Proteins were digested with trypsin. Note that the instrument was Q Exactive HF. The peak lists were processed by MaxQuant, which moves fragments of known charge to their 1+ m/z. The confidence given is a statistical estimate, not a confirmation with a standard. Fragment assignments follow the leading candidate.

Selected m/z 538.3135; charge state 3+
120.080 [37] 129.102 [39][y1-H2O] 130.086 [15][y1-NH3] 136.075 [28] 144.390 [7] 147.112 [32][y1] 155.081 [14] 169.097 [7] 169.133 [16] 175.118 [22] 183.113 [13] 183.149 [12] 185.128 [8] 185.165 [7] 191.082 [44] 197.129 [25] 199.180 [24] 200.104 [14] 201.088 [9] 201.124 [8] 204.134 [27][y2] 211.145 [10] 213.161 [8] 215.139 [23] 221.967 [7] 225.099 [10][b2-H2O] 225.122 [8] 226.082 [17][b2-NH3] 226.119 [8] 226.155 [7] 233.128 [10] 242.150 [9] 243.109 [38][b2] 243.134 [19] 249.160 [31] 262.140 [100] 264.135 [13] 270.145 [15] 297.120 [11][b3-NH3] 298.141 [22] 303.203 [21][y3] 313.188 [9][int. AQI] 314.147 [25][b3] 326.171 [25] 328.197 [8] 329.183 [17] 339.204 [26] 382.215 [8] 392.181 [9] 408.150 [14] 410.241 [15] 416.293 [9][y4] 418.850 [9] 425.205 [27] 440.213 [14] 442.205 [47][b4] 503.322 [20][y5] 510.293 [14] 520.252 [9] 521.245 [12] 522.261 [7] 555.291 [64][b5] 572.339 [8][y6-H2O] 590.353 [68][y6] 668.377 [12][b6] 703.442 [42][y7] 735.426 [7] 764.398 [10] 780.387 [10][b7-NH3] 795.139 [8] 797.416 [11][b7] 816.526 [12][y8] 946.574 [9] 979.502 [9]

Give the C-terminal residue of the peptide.
Lysine, K.

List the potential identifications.
NQAQIIELLSSLVGK
How sure: very strong, 99%
Other possibilities: -

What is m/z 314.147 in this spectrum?
Ion: b3. m/z: 314.147. Corresponds to the first 3 residues (NQA), charge 1+.